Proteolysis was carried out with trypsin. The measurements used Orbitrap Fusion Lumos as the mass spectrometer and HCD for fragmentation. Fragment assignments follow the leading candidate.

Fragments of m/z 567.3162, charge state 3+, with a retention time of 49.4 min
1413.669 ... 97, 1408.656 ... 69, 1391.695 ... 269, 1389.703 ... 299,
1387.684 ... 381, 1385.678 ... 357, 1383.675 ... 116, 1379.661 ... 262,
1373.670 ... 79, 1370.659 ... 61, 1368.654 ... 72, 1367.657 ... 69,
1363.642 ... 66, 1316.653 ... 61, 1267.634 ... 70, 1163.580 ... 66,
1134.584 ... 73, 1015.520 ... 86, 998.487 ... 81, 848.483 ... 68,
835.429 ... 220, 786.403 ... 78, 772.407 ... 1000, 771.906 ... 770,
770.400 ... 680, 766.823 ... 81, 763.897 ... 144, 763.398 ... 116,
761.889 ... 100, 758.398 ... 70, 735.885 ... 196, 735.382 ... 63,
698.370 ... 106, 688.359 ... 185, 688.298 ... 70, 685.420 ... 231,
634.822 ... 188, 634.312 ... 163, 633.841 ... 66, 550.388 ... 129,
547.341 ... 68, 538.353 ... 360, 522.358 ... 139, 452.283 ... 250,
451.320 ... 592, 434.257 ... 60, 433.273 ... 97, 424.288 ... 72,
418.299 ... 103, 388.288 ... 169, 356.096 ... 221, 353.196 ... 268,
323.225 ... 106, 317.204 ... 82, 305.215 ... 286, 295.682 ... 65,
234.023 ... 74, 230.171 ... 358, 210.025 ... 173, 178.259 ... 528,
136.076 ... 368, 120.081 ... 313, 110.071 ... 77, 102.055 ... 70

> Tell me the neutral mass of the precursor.
Take the m/z, subtract 1.00728, multiply what remains by 3, and you get 1698.927 Da.

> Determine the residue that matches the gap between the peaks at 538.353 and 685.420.
The spacing of 147.067 matches phenylalanine (F), whose residue mass is 147.068.

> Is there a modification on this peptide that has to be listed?
Yes - a TMTpro tag on the N-terminus and a TMTpro tag on K8.

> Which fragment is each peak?
451.320 = y1 +K(tmtpro), 538.353 = y2 +S, 685.420 = y3 +F, 848.483 = y4 +Y, 633.841 = y7²⁺ +RDF, 434.257 = b1 +(tmtpro)-E, 295.682 = b2²⁺ +R, 353.196 = b3²⁺ +D, 1015.520 = b5 +FY, 688.359 = b3-NH3, 835.429 = b4-NH3, 998.487 = b5-NH3, 102.055 = imm E, 120.081 = imm F, 136.076 = imm Y, 305.215 = intact tag

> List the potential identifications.
(tmtpro)-ERDFYFSK(tmtpro)
Match probability: 0.99
Alternative assignments: none close